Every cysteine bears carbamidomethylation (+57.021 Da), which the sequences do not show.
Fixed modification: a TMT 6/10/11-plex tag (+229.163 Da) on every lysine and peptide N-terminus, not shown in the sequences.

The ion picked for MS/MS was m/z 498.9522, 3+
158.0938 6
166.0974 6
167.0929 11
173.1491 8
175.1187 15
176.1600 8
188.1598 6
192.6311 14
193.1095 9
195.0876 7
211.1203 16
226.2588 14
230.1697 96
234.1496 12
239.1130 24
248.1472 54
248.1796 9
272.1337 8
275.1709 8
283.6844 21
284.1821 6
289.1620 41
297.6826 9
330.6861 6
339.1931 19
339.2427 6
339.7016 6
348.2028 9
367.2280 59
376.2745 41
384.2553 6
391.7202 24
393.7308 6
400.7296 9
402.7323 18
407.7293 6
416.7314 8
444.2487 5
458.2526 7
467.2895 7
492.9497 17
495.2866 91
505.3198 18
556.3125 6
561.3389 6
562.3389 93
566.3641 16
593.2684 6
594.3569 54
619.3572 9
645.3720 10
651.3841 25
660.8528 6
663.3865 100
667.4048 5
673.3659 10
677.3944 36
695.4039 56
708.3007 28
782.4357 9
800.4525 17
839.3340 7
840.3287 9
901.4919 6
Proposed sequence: HQVTHTGEK, probability 99%
Mods: only the fixed ones
Molecular formula: C59[13C]8H109N17[15N]2O19
Error: -0.6 ppm
Precursor neutral mass: 1493.835 Da
Order not shown by the fragments: none
Identified fragments:
158.0938 6 ?
166.0974 6 ?
167.0929 11 ?
173.1491 8 ?
175.1187 15 ?
176.1600 8 ?
188.1598 6 ?
192.6311 14 ?
193.1095 9 ?
195.0876 7 ?
211.1203 16 int TH-CO
226.2588 14 ?
230.1697 96 cleaved tag
234.1496 12 ?
239.1130 24 int TH
248.1472 54 b2(2+)
248.1796 9 ?
272.1337 8 ?
275.1709 8 ?
283.6844 21 ?
284.1821 6 ?
289.1620 41 ?
297.6826 9 b3(2+)
330.6861 6 ?
339.1931 19 ?
339.2427 6 ?
339.7016 6 ?
348.2028 9 b4(2+)
367.2280 59 b1
376.2745 41 y1
384.2553 6 ?
391.7202 24 y5-H2O(2+)
393.7308 6 ?
400.7296 9 y5(2+)
402.7323 18 ?
407.7293 6 b5-H2O(2+)
416.7314 8 b5(2+)
444.2487 5 ?
458.2526 7 b6-H2O(2+)
467.2895 7 a2
492.9497 17 p-H2O(3+)
495.2866 91 b2
505.3198 18 y2
556.3125 6 ?
561.3389 6 ?
562.3389 93 y3
566.3641 16 a3
593.2684 6 ?
594.3569 54 b3
619.3572 9 ?
645.3720 10 y4-H2O
651.3841 25 ?
660.8528 6 ?
663.3865 100 y4
667.4048 5 a4
673.3659 10 ?
677.3944 36 b4-H2O
695.4039 56 b4
708.3007 28 ?
782.4357 9 y5-H2O
800.4525 17 y5
839.3340 7 ?
840.3287 9 ?
901.4919 6 y6

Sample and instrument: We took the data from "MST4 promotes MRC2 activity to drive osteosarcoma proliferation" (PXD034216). Organism(s): Homo sapiens. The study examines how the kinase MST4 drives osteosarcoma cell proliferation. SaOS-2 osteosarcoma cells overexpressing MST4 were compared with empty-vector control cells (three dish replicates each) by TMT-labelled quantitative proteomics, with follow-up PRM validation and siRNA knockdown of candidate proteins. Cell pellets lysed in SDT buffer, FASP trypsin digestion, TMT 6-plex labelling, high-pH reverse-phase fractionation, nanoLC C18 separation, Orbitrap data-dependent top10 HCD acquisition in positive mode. Enzymatic digestion was performed using trypsin. Note that the data were acquired on Orbitrap Fusion with HCD fragmentation.